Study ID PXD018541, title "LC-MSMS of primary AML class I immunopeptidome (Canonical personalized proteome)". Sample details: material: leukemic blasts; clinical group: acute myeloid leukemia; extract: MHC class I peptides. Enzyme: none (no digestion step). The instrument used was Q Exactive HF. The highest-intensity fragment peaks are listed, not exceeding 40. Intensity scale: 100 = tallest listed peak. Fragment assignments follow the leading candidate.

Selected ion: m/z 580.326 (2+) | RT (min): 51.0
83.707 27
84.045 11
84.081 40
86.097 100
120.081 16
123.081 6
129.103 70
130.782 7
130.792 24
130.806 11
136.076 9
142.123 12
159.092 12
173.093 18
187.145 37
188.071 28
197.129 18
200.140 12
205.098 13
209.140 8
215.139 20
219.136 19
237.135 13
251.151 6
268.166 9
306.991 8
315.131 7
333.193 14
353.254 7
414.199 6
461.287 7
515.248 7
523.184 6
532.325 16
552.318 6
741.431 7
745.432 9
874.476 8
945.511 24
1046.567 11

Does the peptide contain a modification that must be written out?
The answer is no.

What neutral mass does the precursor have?
Mass (neutral) 1158.637 Da, computed as (m/z − 1.00728) × 2.

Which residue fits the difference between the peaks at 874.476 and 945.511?
The residue mass of alanine (A) is 71.037, which matches the gap of 71.035.

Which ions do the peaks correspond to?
[(84.045, "Imm-E-H2O"), (84.081, "Imm-K-NH3"), (86.097, "Imm-L/I"), (159.092, "Imm-W"), (173.093, "internal TA"), (187.145, "a2"), (197.129, "b2-H2O"), (200.140, "internal AK"), (205.098, "y1"), (215.139, "b2"), (268.166, "b3-H2O"), (315.131, "internal AEN"), (333.193, "y2"), (414.199, "internal AENV"), (461.287, "y3"), (532.325, "y4"), (745.432, "y6"), (874.476, "y7"), (945.511, "y8"), (1046.567, "y9")]

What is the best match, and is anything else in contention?
- ITAENVAKKW (99%)

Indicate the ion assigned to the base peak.
m/z 86.097 = Imm-L/I; the immonium ion of leucine or isoleucine.

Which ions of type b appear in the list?
b2.